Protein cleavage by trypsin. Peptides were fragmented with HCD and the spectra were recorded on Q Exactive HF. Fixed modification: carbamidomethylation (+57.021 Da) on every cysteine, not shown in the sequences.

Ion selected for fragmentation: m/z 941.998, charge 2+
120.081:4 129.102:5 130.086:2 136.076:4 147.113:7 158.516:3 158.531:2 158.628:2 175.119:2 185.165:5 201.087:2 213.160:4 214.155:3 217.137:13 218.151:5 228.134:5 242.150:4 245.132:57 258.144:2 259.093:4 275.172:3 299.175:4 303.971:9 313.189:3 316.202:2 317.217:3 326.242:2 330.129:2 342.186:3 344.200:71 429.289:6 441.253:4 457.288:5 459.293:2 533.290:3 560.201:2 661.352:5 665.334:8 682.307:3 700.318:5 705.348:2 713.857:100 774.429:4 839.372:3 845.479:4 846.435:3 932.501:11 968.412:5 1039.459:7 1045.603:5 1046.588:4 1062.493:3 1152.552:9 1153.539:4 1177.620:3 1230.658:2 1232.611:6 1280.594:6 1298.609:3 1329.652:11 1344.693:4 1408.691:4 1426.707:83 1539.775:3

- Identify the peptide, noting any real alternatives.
  MLVIPPGLSEEEEALQK
Match probability: 0.99

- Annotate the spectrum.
  147.113 (y1+ +K), 275.172 (y2+ +Q), 459.293 (y4+ +AL), 846.435 (y7+ +EEE), 1062.493 (y9+ +SE), 1232.611 (y11+ +GL), 1329.652 (y12+ +P), 665.334 (y12++), 1426.707 (y13+ +P), 713.857 (y13++), 1539.775 (y14+ +I), 245.132 (b2+ +ML), 344.200 (b3+ +V), 457.288 (b4+ +I), 129.102 (y1-H2O+), 130.086 (y1-NH3+), 258.144 (y2-NH3+), 1408.691 (y13-H2O+), 705.348 (y13-NH3++), 217.137 (a2+), 316.202 (a3+), 429.289 (a4+), 185.165 (LV-CO internal), 201.087 (EA internal), 213.160 (LV internal), 214.155 (LQ-CO internal), 242.150 (LQ internal), 259.093 (EE internal), 313.189 (ALQ internal), 326.242 (LVI internal), 330.129 (EEA internal)

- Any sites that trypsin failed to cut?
  No missed cleavages.

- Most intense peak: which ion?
  What appears at m/z 713.857 is y13++, namely the last 13 residues (PPGLSEEEEALQK), charge 2+.

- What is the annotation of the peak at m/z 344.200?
  The peak at m/z 344.200 comes from b3+, that is, the first 3 residues (MLV), charge 1+.

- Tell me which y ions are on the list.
  y1, y2, y4, y7, y9, y11, y12, y13 and y14.